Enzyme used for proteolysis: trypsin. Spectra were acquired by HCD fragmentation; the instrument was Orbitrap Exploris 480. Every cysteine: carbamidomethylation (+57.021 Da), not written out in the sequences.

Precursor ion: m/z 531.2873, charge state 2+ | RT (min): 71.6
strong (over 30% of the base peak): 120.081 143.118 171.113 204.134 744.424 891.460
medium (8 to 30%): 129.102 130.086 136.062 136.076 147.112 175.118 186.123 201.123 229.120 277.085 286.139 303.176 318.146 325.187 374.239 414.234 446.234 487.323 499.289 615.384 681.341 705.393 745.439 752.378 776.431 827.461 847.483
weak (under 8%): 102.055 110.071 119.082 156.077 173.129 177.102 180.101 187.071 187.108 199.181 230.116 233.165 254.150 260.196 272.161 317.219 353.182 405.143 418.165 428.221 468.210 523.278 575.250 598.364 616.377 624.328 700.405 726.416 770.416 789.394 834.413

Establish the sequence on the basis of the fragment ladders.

Neutral mass 1060.560 Da (precursor m/z 531.2873, 2+).

The y ions, taken from the C-terminus, build up from water plus a proton (19.018):
y1 147.112: +128.094 = K
y2 204.134: +57.022 = G
y3 317.219: +113.085 = L/I
y4 374.239: +57.020 = G
y5 487.323: +113.084 = L/I
y6 615.384: +128.061 = Q
y7 744.424: +129.040 = E
y8 891.460: +147.036 = M(+15.99)
Intact peptide (MH+) less the final y ion: 170.11 = maybe A + V, or G + L/I; order not shown

From the N-terminus, the b series, with one proton (1.007) as its origin:
b2 171.113: +170.106 = maybe A + V, or G + L/I; order not shown
b3 318.146: +147.033 = M(+15.99)
b5 575.250: +257.104 = maybe A + W, or E + Q; order not shown

Combined: [170.106 Da]M[+15.9949]EQLGLGK. These steps give only the mass of each gap. Leu and Ile weigh the same, so both are written L.

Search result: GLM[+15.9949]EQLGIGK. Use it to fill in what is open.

170.106 Da is GL, whose residues add up to 170.106.
The whole peptide comes to 1060.559 Da, against 1060.560 measured.

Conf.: near certain
Annotation: 102.055 Imm-E, 129.102 y1-H2O, 130.086 y1-NH3, 143.118 a2, 147.112 y1, 171.113 b2, 186.123 y2-H2O, 187.108 y2-NH3, 204.134 y2, 254.150 b3-CH4SO, 277.085 int. M[+15.9949]E, 317.219 y3, 318.146 b3, 374.239 y4, 405.143 int. M[+15.9949]EQ, 414.234 y8-CH4SO++, 446.234 y8++, 487.323 y5, 499.289 precursor-CH4SO++, 575.250 b5, 615.384 y6, 726.416 y7-H2O, 744.424 y7, 827.461 y8-CH4SO, 891.460 y8